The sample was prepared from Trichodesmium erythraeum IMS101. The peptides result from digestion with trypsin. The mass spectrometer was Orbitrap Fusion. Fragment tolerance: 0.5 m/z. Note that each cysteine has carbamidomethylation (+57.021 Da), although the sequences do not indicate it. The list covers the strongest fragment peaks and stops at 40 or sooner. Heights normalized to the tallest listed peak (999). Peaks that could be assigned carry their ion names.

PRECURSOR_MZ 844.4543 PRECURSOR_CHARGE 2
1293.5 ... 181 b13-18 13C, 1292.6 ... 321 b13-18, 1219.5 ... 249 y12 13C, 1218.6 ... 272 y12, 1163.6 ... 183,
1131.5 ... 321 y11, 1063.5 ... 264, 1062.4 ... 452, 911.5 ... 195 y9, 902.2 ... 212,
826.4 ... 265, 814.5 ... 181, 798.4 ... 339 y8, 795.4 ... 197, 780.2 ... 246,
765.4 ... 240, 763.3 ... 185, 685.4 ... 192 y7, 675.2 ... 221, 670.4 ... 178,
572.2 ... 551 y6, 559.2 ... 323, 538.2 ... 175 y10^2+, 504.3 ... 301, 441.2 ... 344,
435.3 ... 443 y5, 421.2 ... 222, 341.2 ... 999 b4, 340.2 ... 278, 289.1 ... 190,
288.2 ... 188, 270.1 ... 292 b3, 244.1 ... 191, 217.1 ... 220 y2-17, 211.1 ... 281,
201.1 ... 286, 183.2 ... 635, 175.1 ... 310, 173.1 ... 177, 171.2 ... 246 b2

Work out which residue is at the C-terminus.
It is lysine (K).

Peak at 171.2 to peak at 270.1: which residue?
gap=98.9; residue=valine (V); residue mass=99.1

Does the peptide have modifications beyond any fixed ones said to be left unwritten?
No, nothing to report.

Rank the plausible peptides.
- LGVAESGYILIHGGSSK	99%

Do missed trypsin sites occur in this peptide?
No site was missed.

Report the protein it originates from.
Glycosyl transferase, family 9 (Tery_0610, Q118M0), residues 166 to 182.

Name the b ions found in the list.
b2, b3 and b4.